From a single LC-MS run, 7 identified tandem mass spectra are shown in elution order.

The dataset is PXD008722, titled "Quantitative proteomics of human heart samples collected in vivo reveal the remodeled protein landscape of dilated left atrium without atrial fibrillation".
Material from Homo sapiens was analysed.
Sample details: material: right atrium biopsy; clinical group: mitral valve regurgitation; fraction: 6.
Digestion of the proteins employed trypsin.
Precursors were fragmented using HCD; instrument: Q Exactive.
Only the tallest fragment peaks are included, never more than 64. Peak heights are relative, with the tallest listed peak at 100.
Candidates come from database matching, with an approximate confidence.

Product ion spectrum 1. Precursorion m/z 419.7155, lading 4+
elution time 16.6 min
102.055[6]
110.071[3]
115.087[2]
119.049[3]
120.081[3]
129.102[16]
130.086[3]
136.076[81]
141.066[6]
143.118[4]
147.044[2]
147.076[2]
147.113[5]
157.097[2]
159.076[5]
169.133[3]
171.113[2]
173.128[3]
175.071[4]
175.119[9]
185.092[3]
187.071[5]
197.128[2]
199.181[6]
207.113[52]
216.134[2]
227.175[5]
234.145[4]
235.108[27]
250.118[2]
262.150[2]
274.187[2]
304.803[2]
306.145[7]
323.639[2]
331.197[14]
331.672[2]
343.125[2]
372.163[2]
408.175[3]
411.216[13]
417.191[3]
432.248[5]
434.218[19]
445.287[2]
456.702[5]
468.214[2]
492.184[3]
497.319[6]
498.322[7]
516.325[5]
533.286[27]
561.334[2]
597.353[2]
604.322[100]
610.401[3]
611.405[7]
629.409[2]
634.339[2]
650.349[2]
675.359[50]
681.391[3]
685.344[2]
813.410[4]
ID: ADSSPVKAGVETTTPSK via the M+1 peak, fairly confident, 90%
Peak assignments: 102.055 imm E | 129.102 y1-18 | 130.086 y1-17 | 147.113 y1 | 157.097 y3-18^2 | 159.076 a2 | 187.071 b2 | 216.134 y2-18 | 234.145 y2 | 331.197 y3 | 343.125 b4-18 | 432.248 y4 | 533.286 y5 | 634.339 y6 | 685.344 b7 | 813.410 b9

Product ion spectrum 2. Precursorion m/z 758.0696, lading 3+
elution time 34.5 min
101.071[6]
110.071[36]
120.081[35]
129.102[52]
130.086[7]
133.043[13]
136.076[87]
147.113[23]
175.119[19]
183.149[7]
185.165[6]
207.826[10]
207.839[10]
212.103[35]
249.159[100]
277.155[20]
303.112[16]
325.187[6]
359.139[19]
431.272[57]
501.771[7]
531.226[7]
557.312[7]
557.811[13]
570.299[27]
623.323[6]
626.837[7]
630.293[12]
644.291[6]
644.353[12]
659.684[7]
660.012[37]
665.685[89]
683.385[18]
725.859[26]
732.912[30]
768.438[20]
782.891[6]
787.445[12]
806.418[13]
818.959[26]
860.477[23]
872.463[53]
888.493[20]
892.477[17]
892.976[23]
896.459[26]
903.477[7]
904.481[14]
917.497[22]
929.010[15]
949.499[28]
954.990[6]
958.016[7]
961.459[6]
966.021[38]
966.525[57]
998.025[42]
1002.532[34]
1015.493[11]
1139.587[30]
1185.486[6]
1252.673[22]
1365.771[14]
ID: LYPNM(+15.99)TAVLLHNTQLDQRK via the M+1 peak, confident, 99%
Peak assignments: 101.071 imm Q | 110.071 imm H | 129.102 y1-18 | 130.086 y1-17 | 136.076 imm Y | 147.113 y1 | 212.103 int. PN | 249.159 a2 | 277.155 b2 | 359.139 int. PNM(+15.99) | 431.272 y3 | 501.771 y8^2 | 531.226 int. PNM(+15.99)TA | 570.299 y9^2 | 626.837 y10^2 | 630.293 int. PNM(+15.99)TAV | 665.685 y17^3 | 683.385 y11^2 | 732.912 y12^2 | 768.438 y13^2 | 787.445 y6 | 818.959 y14^2 | 860.477 y15-64^2 | 888.493 y7 | 892.477 y15^2 | 892.976 y15^2 M+1 | 917.497 y16-64^2 | 949.499 y16^2 | 966.021 y17-64^2 | 966.525 y17-64^2 M+1 | 998.025 y17^2 | 1002.532 y8 | 1139.587 y9 | 1252.673 y10 | 1365.771 y11

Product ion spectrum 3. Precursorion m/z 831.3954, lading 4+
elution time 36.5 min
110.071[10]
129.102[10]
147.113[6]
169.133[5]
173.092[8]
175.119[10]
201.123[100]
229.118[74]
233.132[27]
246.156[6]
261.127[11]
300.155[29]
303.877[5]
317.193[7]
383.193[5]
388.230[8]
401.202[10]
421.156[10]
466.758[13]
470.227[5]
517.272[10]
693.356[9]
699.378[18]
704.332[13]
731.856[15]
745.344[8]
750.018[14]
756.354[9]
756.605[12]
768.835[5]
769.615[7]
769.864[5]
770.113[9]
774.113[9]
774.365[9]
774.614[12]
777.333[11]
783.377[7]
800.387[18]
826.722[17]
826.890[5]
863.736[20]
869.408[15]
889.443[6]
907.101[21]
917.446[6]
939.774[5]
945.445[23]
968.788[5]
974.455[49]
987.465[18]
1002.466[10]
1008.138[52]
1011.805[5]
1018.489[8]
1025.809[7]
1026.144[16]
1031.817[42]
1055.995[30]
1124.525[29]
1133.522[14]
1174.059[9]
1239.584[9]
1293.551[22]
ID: DLATSDIQMVHHC(+57.02)TIHGNTEELRQMAASR via the M+1 peak, confident, 99%
Peak assignments: 110.071 imm H | 173.092 int. AT | 175.119 y1 | 201.123 a2 | 229.118 b2 | 300.155 b3 | 383.193 b4-18 | 401.202 b4 | 466.758 y8^2 | 470.227 b5-18 | 704.332 y18^3 | 731.856 y13^2 | 750.018 y19^3 | 756.354 y26^4 | 756.605 y26^4 M+1 | 774.113 y27^4 | 774.365 y27^4 M+1 | 774.614 y27^4 M+2 | 800.387 y14^2 | 826.722 y21^3 | 826.890 p-17^4 | 869.408 y22^3 | 907.101 y23^3 | 945.445 y24^3 | 974.455 y25^3 | 987.465 y17^2 | 1008.138 y26^3 | 1031.817 y27^3 | 1055.995 y18^2 | 1124.525 y19^2 | 1174.059 y20^2 | 1239.584 y21^2

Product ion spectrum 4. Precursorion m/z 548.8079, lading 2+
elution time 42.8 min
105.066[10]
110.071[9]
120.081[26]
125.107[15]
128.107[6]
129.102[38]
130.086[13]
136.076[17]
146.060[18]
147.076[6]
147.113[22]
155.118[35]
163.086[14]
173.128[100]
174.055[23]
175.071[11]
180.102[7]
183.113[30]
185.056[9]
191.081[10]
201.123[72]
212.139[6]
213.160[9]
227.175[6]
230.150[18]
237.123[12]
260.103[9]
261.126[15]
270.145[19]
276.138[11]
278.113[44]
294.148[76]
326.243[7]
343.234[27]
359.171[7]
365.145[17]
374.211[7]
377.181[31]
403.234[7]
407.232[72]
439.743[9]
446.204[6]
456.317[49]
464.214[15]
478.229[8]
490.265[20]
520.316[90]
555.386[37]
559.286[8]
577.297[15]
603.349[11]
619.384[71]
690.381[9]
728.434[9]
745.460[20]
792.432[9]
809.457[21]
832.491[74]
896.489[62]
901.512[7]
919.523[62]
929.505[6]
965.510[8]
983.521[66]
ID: LSSW(+3.99)VLLM(+15.99)K, fairly confident, 90%
Peak assignments: 129.102 y1-18 | 130.086 y1-17 | 147.076 int. SS-28 | 147.113 y1 | 173.128 a2 | 175.071 int. SS | 183.113 b2-18 | 201.123 b2 | 213.160 int. VL | 227.175 int. LL | 230.150 y2-64 | 260.103 int. SW(+3.99)-18 | 261.126 int. LM(+15.99) | 270.145 b3-18 | 276.138 y2-18 | 278.113 int. SW(+3.99) | 294.148 y2 | 326.243 int. VLL | 343.234 y3-64 | 359.171 int. SW(+3.99)V-18 | 365.145 int. SSW(+3.99) | 374.211 int. LLM(+15.99) | 377.181 int. SW(+3.99)V | 403.234 int. W(+3.99)VL | 407.232 y3 | 439.743 y7-18^2 | 456.317 y4-64 | 464.214 int. SSW(+3.99)V | 478.229 b4 | 490.265 int. SW(+3.99)VL | 520.316 y4 | 555.386 y5-64 | 559.286 b5-18 | 577.297 b5 | 619.384 y5 | 690.381 b6 | 745.460 y6-64 | 792.432 y6-17 | 809.457 y6 | 832.491 y7-64 | 896.489 y7 | 919.523 y8-64 | 965.510 y8-18 | 983.521 y8

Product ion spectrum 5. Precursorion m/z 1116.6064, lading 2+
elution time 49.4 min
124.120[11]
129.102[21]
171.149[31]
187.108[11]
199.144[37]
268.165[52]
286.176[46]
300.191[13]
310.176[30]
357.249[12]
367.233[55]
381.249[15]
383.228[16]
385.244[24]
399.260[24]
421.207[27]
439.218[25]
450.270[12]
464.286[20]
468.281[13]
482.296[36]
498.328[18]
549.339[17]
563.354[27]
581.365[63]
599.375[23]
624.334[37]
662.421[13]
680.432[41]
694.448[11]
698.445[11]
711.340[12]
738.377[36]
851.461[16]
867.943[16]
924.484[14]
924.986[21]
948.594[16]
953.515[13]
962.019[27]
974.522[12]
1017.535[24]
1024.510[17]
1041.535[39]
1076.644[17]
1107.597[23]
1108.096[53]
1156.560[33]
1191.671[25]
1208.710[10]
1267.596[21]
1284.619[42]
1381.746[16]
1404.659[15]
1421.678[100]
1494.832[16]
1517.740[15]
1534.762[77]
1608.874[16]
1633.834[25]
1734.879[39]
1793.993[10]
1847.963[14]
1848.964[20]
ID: VVSVLTVLHQDW(+3.99)LNGKEYK, fairly confident, 90%
Peak assignments: 129.102 y1-18 | 171.149 a2 | 187.108 int. VS | 199.144 b2 | 268.165 b3-18 | 286.176 b3 | 300.191 int. SVL | 310.176 y2 | 357.249 a4 | 367.233 b4-18 | 385.244 b4 | 399.260 int. VSVL | 421.207 y3-18 | 439.218 y3 | 498.328 b5 | 581.365 b6-18 | 599.375 b6 | 624.334 y5 | 680.432 b7-18 | 698.445 b7 | 711.340 y11^2 | 738.377 y6 | 851.461 y7 | 867.943 y14^2 | 924.484 y15^2 | 924.986 y15^2 M+1 | 948.594 b9 | 962.019 b17^2 | 1017.535 y17^2 | 1024.510 y8-17 | 1041.535 y8 | 1076.644 b10 | 1107.597 p-18^2 | 1108.096 p-17^2 | 1156.560 y9 | 1191.671 b11 | 1267.596 y10-17 | 1284.619 y10 | 1381.746 b12 | 1404.659 y11-17 | 1421.678 y11 | 1494.832 b13 | 1517.740 y12-17 | 1534.762 y12 | 1608.874 b14 | 1633.834 y13 | 1734.879 y14 | 1793.993 b16 | 1847.963 y15 | 1848.964 y15 M+1

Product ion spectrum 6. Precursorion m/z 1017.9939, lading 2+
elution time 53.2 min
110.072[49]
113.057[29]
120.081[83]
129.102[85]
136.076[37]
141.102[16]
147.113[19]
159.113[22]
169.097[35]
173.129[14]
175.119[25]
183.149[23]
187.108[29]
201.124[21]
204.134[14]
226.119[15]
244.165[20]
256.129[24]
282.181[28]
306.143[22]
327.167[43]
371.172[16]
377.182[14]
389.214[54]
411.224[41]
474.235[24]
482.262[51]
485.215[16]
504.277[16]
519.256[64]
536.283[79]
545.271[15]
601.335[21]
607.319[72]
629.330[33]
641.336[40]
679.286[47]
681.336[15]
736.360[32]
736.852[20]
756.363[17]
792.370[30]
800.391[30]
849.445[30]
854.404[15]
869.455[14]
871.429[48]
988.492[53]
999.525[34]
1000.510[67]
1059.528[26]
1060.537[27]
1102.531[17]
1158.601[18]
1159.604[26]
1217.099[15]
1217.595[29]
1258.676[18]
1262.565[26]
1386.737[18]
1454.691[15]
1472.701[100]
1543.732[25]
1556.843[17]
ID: SVSAFAPIC(+57.02)NPVLC(+57.02)PW(+31.99)GK, fairly confident, 90%
Peak assignments: 120.081 imm F | 129.102 y1-18 | 147.113 y1 | 159.113 a2 | 169.097 b2-18 | 187.108 b2 | 204.134 y2 | 256.129 b3-18 | 282.181 int. API | 306.143 int. SAF | 327.167 b4-18 | 371.172 int. PIC(+57.02) | 377.182 int. SAFA | 474.235 b5-18 | 485.215 int. PIC(+57.02)N | 519.256 y4 | 545.271 b6-18 | 679.286 y5 | 681.336 int. PIC(+57.02)NPV | 736.852 y12^2 | 792.370 y6 | 988.492 y8 | 1102.531 y9 | 1262.565 y10 | 1472.701 y12 | 1543.732 y13

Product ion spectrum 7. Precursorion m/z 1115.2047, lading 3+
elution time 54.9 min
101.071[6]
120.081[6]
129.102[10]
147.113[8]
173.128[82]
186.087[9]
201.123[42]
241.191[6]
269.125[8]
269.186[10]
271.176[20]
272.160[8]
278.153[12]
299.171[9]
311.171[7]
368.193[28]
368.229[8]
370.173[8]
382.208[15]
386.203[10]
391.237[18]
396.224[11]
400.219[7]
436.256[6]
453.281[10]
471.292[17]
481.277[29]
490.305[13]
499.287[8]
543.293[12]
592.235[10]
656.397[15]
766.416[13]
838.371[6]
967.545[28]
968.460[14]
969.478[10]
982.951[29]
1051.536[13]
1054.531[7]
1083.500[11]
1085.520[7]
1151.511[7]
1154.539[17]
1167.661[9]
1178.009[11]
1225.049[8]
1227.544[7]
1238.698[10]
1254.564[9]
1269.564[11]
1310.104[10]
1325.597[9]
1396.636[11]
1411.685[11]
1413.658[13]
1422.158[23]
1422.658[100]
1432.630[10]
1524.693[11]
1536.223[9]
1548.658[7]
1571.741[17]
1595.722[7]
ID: TVAGGLPGAGLFGPKN(+0.98)DLEDYDADSDFEVLMK via the M+1 peak, fairly confident, 85%; alternatively TVAGGLPGAGLFGPKNDLEDYDADSDFEVLMK via the M+2 peak, doubtful, 5%
The 1 Da shift has two readings: isotope or deamidation.
Peak assignments, assuming the first: 120.081 imm F | 129.102 y1-18 | 147.113 y1 | 173.128 a2 | 186.087 int. AGG | 201.123 b2 | 272.160 b3 | 278.153 y2 | 299.171 int. AGGL | 311.171 b4-18 | 368.193 b5-18 | 386.203 b5 | 391.237 y3 | 396.224 int. PGAGL | 471.292 a6 | 481.277 b6-18 | 490.305 y4 | 499.287 b6 | 543.293 int. PGAGLF | 766.416 y6 | 1083.500 y9 | 1151.511 y20^2 | 1154.539 y10 | 1225.049 y21^2 | 1269.564 y11 | 1310.104 y23^2 | 1422.658 y26^2 | 1432.630 y12 | 1524.693 b30-17^2 | 1536.223 y29^2 | 1571.741 y30^2